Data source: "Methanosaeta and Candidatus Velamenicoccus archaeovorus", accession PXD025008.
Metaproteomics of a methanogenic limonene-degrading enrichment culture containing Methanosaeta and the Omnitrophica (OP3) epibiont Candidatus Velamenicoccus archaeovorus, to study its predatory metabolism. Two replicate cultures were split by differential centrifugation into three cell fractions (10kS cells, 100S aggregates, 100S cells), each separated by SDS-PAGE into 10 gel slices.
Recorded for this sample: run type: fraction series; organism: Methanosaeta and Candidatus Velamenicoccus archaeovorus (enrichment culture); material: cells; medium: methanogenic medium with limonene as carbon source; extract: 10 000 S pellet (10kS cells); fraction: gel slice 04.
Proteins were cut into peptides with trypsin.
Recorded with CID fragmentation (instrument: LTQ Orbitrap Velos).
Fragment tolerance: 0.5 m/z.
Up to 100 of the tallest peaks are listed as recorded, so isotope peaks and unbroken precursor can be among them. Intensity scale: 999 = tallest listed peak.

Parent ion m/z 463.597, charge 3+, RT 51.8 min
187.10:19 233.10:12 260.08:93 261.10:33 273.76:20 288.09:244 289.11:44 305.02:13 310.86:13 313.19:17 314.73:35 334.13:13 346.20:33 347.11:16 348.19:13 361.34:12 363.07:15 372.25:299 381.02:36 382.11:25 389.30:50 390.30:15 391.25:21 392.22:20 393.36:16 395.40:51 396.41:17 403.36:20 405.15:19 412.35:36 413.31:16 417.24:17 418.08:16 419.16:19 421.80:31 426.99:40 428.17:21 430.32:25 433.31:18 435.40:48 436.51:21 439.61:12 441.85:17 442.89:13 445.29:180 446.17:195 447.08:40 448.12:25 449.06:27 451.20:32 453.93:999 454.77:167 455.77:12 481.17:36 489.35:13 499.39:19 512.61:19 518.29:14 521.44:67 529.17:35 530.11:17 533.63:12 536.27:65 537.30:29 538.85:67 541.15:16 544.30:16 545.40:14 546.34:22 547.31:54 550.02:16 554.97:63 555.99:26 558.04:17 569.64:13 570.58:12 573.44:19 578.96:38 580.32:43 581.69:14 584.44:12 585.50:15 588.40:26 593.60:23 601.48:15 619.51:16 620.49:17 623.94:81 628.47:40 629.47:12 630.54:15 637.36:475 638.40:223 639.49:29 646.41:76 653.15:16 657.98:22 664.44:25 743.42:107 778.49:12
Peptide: AAAVVSFPVSAELK, probability 99%
Molecular formula: C64H105N15O19
Calculated mass: 1387.7711 Da
Bond coverage: 8 of 13
Precursor neutral mass: 1387.769 Da
Stretches of unproven order: F7-V9, S10-A11, L13-K14
Fragment ions: y2+ 260.08, y3+ 389.30, y5+ 547.31, y8++ 446.17, y10++ 538.85, y11++ 588.40, y12++ 623.94, b5+ 412.35, y7+ or b8+ 743.42, y3+ M+1 390.30